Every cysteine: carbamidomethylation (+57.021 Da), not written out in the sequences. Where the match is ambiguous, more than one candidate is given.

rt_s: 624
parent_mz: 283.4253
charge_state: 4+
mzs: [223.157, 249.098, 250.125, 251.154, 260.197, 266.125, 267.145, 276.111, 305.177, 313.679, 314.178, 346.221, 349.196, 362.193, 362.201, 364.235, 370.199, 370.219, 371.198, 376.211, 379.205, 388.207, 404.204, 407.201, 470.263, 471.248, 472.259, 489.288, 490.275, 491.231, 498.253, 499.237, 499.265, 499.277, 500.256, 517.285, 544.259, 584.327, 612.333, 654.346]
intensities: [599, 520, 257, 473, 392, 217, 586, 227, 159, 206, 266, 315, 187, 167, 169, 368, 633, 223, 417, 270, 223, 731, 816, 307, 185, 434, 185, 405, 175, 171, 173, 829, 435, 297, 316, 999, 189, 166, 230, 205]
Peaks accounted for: 260.20 (y2 +IK), 371.20 (b3 +NKQ), 491.23 (b4-NH3)
Suggested sequence: NKQHLHIIK
Probability correct: 85%
Alternatives: anything else - 15%
Modified residues: none
Calculated mass: 1129.6720 Da
Precursor mass error: +0.1 ppm
Intensity explained: 7%
Bonds covered: 2 of 8
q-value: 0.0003
Measured neutral mass: 1129.672 Da
Stretches of unproven order: N1-Q3, H4-I7, I8-K9

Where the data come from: Material from Flavobacterium sp. F52 was analysed. Proteins were digested with trypsin. Measured on Orbitrap Fusion.